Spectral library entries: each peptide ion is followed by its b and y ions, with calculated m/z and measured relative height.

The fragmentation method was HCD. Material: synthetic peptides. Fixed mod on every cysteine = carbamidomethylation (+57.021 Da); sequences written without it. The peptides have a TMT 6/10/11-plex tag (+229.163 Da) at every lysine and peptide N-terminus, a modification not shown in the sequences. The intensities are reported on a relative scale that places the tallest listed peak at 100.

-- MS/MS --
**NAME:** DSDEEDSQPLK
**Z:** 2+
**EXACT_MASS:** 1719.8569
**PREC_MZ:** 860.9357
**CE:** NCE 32
                   MZ    relative abundance                 label
              345.197                    34                    b1
              376.276                    51                    y1
              432.229                     8                    b2
              489.360                     4                    y2
              547.256                    55                    b3
              586.413                   100                    y3
              676.299                    15                    b4
              714.471                     5                    y4
              801.503                    59                    y5
              805.341                    16                    b5
              916.530                    11                    y6
              920.368                    68                    b6
             1007.400                    17                    b7
             1045.573                     9                    y7
             1135.459                    50                    b8
             1174.615                    26                    y8
             1232.512                     4                    b9
             1289.642                     5                    y9
             1345.596                    14                   b10
             1376.674                    18                   y10

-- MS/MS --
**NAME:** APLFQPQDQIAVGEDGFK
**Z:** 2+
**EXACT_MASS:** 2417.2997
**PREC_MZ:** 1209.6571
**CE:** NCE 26
                   MZ    relative abundance                 label
              301.207                    61                    b1
              376.276                    21                    y1
              398.260                     4                    b2
              511.344                    19                    b3
              523.344                     4                    y2
              580.366                   100                    y3
              658.413                    36                    b4
              695.393                    17                    y4
              786.471                   100                    b5
              816.925                     8                 y13^2
              824.435                     4                    y5
              880.954                     4                 y14^2
              881.457                    56                    y6
              954.489                     2                 y15^2
              980.525                    13                    y7
             1011.582                     4                    b7
             1051.562                    27                    y8
             1059.557                    40                 y17^2
             1126.609                    32                    b8
             1164.646                     7                    y9
             1254.668                     5                    b9
             1292.705                    22                   y10
             1367.752                     9                   b10
             1407.732                     3                   y11
             1438.789                     4                   b11
             1537.858                     8                   b12
             1632.843                    15                   y13
             1838.949                     4                   b15

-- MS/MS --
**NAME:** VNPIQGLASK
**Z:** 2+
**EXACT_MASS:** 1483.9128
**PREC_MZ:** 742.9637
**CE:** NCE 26
                   MZ    relative abundance                 label
              329.239                    67                    b1
              443.282                   100                    b2
              704.450                    67                    y5
              781.477                    33                    b5
              832.509                    33                    y6
             1042.646                   100                    y8
             1156.689                   100                    y9

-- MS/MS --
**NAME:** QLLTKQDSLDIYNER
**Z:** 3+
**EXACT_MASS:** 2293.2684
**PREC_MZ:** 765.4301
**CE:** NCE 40
                   MZ    relative abundance                 label
              175.119                    61                    y1
              304.162                    10                    y2
              358.229                    82                    b1
              418.204                     8                    y3
              471.313                    50                    b2
              521.855                    15                  b5^2
              581.268                    14                    y4
              584.397                    30                    b3
              585.884                     7                  b6^2
              643.398                    39                  b7^2
              685.445                    15                    b4
              686.914                    11                  b8^2
              694.352                   100                    y5
              743.456                     6                  b9^2
              800.969                    75                 b10^2
              805.423                     3                 y11^2
              809.379                    12                    y6
              855.947                     4                 y12^2
              857.511                     5                 b11^2
              912.489                     3                 y13^2
              922.463                     5                    y7
              939.043                     2                 b12^2
              969.031                     4                 y14^2
             1009.495                    49                    y8
             1124.522                     9                    y9
             1252.580                     7                   y10
             1609.838                     2                   y11

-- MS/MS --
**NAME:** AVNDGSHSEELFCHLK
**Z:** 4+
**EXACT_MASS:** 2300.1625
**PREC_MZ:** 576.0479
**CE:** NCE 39
                   MZ    relative abundance                 label
              301.207                    15                    b1
              313.713                    31                  y3^2
              376.276                   100                    y1
              393.728                    10                  y4^2
              400.276                    16                    b2
              455.733                    16                  b7^2
              467.263                     7                  y5^2
              489.360                    90                    y2
              499.249                    18                  b8^2
              510.264                     7                 y10^3
              514.319                    13                    b3
              523.805                     6                  y6^2
              539.275                     1                 y11^3
              563.770                    24                  b9^2
              626.419                    32                    y3
              628.291                    78                 b10^2
              629.346                    31                    b4
              652.847                     3                  y8^2
              684.833                    28                 b11^2
              686.367                    16                    b5
              696.363                    11                  y9^2
              758.367                     6                 b12^2
              764.893                     2                 y10^2
              773.399                    25                    b6
              786.449                    12                    y4
              838.383                     1                 b13^2
              910.458                     3                    b7
              933.518                     5                    y5